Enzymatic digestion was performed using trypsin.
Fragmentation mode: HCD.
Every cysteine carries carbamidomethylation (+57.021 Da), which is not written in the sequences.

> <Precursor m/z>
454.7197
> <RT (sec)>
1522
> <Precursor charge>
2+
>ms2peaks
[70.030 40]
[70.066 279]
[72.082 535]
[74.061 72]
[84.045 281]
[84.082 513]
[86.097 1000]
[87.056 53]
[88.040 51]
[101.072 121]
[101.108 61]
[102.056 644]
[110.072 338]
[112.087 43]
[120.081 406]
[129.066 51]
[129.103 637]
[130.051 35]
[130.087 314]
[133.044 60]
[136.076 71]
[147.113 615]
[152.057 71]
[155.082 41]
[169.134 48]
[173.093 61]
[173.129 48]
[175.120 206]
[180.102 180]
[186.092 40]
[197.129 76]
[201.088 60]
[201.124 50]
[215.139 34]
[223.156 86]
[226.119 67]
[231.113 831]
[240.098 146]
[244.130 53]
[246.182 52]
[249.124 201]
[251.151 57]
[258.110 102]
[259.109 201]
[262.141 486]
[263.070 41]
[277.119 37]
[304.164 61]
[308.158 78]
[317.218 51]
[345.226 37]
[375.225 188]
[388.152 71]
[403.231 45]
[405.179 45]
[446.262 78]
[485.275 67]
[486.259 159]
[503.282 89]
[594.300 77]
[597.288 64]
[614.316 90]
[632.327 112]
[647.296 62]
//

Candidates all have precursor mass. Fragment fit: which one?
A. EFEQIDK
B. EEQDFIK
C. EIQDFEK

The answer is A.

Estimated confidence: 99%
Peak identities: immonium E-H2O at 84.045; immonium K-NH3 at 84.082; immonium L/I at 86.097; immonium D at 88.040; immonium Q at 101.072; immonium K at 101.108; a1 at 102.056; immonium F at 120.081; y1-H2O at 129.103; y1-NH3 at 130.087; y1 at 147.113; int(EQ-H2O) at 240.098; y2-H2O at 244.130; a2 at 249.124; int(EQ) at 258.110; b2-H2O at 259.109; y2 at 262.141; b2 at 277.119; y3 at 375.225; b3-H2O at 388.152; int(FEQ) at 405.179; y4-H2O at 485.275; y4-NH3 at 486.259; y4 at 503.282; y5-H2O at 614.316; y5 at 632.327